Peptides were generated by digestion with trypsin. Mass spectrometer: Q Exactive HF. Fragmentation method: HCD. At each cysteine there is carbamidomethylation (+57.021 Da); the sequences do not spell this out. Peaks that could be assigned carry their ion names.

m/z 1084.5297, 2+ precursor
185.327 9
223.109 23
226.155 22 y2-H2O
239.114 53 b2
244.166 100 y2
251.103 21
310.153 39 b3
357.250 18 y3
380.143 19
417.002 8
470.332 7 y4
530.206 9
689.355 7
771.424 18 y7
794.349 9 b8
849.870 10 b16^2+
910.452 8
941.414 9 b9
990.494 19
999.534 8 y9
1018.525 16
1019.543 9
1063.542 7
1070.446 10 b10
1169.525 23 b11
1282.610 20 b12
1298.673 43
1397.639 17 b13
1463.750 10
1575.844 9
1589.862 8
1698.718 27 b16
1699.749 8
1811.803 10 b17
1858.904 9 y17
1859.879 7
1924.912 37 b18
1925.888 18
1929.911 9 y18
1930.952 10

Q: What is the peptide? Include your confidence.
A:
1. THAGPNSEFEVLDGEDILPK, 99%